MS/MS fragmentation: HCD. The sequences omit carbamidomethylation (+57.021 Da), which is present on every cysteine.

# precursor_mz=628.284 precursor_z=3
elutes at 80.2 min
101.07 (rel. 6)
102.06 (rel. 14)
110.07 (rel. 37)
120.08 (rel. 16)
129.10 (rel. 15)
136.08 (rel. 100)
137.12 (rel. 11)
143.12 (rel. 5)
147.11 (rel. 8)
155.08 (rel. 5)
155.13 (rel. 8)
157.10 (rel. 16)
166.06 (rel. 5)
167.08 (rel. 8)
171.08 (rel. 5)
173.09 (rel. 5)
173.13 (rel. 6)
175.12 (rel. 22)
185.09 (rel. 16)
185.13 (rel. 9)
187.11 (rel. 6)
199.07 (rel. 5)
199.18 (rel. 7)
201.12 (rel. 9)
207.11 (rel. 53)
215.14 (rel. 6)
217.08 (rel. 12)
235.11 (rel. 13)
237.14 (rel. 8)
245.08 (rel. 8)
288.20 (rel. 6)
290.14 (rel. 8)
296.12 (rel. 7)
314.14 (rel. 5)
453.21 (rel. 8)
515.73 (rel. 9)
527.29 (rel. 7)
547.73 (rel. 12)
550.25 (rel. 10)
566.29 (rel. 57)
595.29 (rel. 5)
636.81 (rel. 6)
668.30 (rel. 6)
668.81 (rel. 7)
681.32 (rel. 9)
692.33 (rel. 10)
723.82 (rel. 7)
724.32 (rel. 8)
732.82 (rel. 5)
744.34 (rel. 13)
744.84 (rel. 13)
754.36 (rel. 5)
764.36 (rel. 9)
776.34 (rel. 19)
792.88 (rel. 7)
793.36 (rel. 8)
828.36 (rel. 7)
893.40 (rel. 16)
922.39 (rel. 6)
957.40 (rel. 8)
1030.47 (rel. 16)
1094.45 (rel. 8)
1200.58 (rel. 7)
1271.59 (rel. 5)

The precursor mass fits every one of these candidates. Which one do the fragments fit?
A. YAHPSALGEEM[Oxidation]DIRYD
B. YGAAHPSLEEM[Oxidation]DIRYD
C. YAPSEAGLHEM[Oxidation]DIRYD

C: YAPSEAGLHEM[Oxidation]DIRYD. Count the b and y ions that match: 6 for A, 5 for B and 11 for C.

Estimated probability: 99%
Peaks accounted for: 102.06 is E immonium, 110.07 is H immonium, 136.08 is Y immonium, 157.10 is int(PS-CO), 167.08 is int(PS-H2O), 185.09 is int(PS), 199.07 is int(SE-H2O), 207.11 is a2, 217.08 is int(SE), 235.11 is b2, 296.12 is int(PSE-H2O), 314.14 is int(PSE), 453.21 is y3, 515.73 is y8-CH4SO²⁺, 547.73 is y8²⁺, 550.25 is y14³⁺, 566.29 is y4, 668.30 is y11²⁺, 668.81 is y11²⁺ iso1, 681.32 is y5, 723.82 is y12-H2O²⁺, 724.32 is y12-H2O²⁺ iso1, 732.82 is y12²⁺, 744.34 is y13-CH4SO²⁺, 744.84 is y13-CH4SO²⁺ iso1, 764.36 is y6-CH4SO, 776.34 is y13²⁺, 828.36 is y6, 893.40 is y7-CH4SO, 957.40 is y7, 1030.47 is y8-CH4SO, 1094.45 is y8